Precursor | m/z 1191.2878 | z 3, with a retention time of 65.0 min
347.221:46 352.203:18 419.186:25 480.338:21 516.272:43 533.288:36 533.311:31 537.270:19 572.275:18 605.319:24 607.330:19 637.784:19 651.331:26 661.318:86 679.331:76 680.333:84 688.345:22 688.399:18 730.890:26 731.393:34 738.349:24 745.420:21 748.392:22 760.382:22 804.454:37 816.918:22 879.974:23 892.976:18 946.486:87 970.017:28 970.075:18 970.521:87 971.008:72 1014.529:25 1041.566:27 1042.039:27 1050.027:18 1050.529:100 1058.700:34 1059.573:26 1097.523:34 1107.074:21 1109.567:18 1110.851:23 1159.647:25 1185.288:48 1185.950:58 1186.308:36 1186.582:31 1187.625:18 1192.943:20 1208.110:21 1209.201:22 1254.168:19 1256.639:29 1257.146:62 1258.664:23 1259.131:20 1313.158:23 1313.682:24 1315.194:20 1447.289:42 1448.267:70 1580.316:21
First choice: TELATYPGIIVSNIC[Carbamidomethyl]PGPVQSNIVEN[Deamidated]SLAGEVTK (very low); alternatively TELATYPGIIVSNIC[Carbamidomethyl]PGPVQSN[Deamidated]IVENSLAGEVTK (very low); alternatively TELATYPGIIVSNIC[Carbamidomethyl]PGPVQ[Deamidated]SNIVENSLAGEVTK (very low); alternatively TELATYPGIIVSN[Deamidated]IC[Carbamidomethyl]PGPVQSNIVENSLAGEVTK (very low)
Too few site-determining ions to place the modification firmly.
Observed mass: 3570.842 Da
Explained peaks (best match): b5 516.272, y5 533.288, b6-H2O 661.318, b6 679.331, y14^2 731.393, y8 804.454, b9 946.486, y19^2 970.521, b10-H2O 1041.566, y20^2 1050.529, b10 1059.573, y21^2 1107.074, p-H2O^3 1185.288, y24^2 1257.146, y25^2 1313.682, y28^2 1447.289

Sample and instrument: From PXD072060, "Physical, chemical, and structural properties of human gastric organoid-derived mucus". The study covers Homo sapiens and Sus scrofa domesticus. The protein sample was treated with trypsin for digestion. What were the spectra measured on? Bruker Daltonics timsTOF series.